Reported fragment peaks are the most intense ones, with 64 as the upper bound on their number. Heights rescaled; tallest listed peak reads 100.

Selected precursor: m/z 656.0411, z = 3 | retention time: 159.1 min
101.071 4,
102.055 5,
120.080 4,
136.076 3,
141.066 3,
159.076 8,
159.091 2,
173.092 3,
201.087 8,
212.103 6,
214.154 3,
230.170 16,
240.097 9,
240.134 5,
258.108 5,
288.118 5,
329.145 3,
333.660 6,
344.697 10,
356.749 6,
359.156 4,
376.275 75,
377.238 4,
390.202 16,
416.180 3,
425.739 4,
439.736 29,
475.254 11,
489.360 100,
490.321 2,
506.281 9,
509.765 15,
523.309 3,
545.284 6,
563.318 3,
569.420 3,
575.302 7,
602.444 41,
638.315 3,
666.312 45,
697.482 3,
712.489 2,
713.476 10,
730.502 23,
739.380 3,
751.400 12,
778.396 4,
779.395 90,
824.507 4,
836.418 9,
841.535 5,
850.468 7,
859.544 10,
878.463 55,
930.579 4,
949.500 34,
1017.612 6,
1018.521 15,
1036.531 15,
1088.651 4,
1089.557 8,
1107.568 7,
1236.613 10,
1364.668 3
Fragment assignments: 376.275 is y1, 489.360 is y2, 602.444 is y3, 730.502 is y4, 859.544 is y5, 930.579 is y6, 1017.612 is y7, 1088.651 is y8, 377.238 is b1, 506.281 is b2, 666.312 is b3, 779.395 is b4, 878.463 is b5, 949.500 is b6, 1036.531 is b7, 1107.568 is b8, 1236.613 is b9, 1364.668 is b10, 712.489 is y4-18, 713.476 is y4-17, 841.535 is y5-18, 1018.521 is b7-18, 1089.557 is b8-18, 638.315 is a3, 751.400 is a4, 850.468 is a5, 141.066 is int(AS-18), 159.076 is int(AS), 173.092 is int(AE-28), 201.087 is int(AE), 240.097 is int(EQ-18), 258.108 is int(EQ), 288.118 is int(SAE), 329.145 is int(AEQ), 359.156 is int(ASAE), 416.180 is int(SAEQ), 101.071 is immonium Q, 102.055 is immonium E, 120.080 is immonium F, 230.170 is tag ion
Sequence: (tmt)-FEC(cam)LVASAEQLLK(tmt)
Probability: 0.99
Competing matches: none in contention
PTMs: a TMT 6/10/11-plex tag on the N-terminus, carbamidomethylation on C3 and a TMT 6/10/11-plex tag on K13; Chemical formula: C83[13C]8H150N18[15N]2O25S; Calculated mass: 1965.1011 Da; Share of listed intensity explained: 81%; Backbone bonds with an ion: 12 of 12; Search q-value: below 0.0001; Order taken from the database: none

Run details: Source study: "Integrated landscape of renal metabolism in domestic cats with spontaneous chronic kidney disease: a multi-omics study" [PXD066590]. Material from Felis catus was analysed. Conditions of this sample: material: kidney medulla. Proteins were digested with trypsin. Acquisition was done on Orbitrap Fusion Lumos.